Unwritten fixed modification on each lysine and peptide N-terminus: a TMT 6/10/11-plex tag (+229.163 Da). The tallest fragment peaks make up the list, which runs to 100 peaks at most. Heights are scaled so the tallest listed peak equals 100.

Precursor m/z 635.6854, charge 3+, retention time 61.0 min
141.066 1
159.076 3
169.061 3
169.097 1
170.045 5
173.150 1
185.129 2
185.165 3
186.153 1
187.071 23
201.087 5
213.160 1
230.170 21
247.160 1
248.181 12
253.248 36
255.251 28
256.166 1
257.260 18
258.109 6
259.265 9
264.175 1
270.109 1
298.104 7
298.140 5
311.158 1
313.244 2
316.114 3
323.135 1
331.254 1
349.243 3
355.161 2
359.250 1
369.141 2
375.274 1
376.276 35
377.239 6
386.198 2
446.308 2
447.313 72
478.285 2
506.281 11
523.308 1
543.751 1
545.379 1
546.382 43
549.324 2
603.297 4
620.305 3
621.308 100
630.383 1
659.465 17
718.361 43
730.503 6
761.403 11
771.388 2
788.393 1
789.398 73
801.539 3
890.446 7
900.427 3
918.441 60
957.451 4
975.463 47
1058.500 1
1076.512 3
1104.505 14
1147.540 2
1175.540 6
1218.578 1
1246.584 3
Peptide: FEDPAEGEAALVAK
Estimated probability: 0.99
Formula: C80[13C]8H139N17[15N]2O27 | Monoisotopic mass: 1904.0297 Da | Mass error: +2.5 ppm | Share of listed intensity explained: 83% | Bonds covered: 13 of 13 | From protein: V-type proton ATPase catalytic subunit A (KIW84_076861, A0A9D4VYX9) | Order not fixed by the main ion series: none
Explained peaks: 159.076: internal EG-CO, 169.061: internal EG-H2O, 169.097: internal PA, 185.129: internal AL, 185.165: internal LV-CO, 187.071: internal EG, 201.087: internal AE, 213.160: internal LV, 230.170: whole tag, 256.166: internal AAL, 258.109: internal AEG, 298.104: internal EGE-H2O, 298.140: internal PAE, 316.114: internal EGE, 349.243: a1, 355.161: internal PAEG, 359.250: y1-NH3, 376.276: y1, 377.239: b1, 447.313: y2, 478.285: a2, 506.281: b2, 546.382: y3, 603.297: b3-H2O, 621.308: b3, 659.465: y4, 718.361: b4, 730.503: y5, 761.403: a5, 771.388: b5-H2O, 789.398: b5, 801.539: y6, 890.446: a6, 900.427: b6-H2O, 918.441: b6, 957.451: b7-H2O, 975.463: b7, 1076.512: a8, 1104.505: b8, 1147.540: a9, 1175.540: b9, 1218.578: a10, 1246.584: b10

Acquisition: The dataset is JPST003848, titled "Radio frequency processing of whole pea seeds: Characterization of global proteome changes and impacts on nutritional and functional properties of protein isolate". The sample is from Lathyrus oleraceus subsp. oleraceus. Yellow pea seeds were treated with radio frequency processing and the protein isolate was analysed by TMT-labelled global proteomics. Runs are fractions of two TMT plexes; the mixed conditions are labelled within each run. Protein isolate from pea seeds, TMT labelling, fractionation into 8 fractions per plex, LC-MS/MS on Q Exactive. The sample: material: seed protein isolate. Cleaved with trypsin. MS/MS acquired on Q Exactive.